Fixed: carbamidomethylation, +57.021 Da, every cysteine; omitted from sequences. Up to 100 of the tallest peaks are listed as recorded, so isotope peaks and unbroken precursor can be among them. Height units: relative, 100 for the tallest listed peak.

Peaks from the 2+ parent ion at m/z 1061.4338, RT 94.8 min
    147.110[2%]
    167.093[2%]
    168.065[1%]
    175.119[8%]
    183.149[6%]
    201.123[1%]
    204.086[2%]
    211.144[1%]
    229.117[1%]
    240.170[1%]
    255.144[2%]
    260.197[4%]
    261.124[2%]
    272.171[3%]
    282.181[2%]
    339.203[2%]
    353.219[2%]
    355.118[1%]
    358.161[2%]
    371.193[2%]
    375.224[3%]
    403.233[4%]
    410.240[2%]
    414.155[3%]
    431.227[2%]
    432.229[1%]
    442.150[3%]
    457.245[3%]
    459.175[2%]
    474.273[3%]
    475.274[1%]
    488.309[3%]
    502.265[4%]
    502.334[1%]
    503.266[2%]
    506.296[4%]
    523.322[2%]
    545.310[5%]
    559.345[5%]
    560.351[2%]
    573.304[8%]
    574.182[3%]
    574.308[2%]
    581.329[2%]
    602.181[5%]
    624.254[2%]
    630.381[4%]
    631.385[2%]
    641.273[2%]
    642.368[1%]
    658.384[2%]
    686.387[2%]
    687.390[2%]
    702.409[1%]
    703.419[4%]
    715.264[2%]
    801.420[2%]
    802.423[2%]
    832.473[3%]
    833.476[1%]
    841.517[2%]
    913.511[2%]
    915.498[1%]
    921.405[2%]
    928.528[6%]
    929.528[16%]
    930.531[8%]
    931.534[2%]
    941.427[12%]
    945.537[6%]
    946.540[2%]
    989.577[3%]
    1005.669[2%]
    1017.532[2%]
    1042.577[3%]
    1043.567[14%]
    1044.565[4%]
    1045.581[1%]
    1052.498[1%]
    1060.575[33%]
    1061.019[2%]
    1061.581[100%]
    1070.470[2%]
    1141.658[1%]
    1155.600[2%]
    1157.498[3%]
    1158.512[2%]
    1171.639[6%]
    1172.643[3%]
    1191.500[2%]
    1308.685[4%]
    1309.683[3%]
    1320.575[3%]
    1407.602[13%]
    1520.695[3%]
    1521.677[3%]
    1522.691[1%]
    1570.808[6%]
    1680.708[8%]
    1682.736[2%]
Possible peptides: {"SCGHCISYSEPFSQFCR": "99%"}
Mods: only the fixed ones
Molecular formula: C89H128N26O29S3
Precursor mass error: +1.3 ppm
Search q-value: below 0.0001
Protein: Sulfhydryl oxidase (A0A5K4FC78)
Residues whose order the peaks leave open: S1-H4, P11-C16
Ion assignments:
- y1, 175.119
- internal-CGH, 355.118
- a4, 414.155
- b4, 442.150
- a5, 574.182
- b5, 602.181
- b6, 715.264
- y7, 941.427
- y8, 1070.470
- y9, 1157.498
- y9 isotope, 1158.512
- y10, 1320.575
- y11, 1407.602
- y12, 1520.695
- y13, 1680.708

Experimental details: The sample was prepared from Schistosoma mansoni. The sample: material: male head; time: adult, 45 days after mouse infection; sex: male. The protease here was trypsin.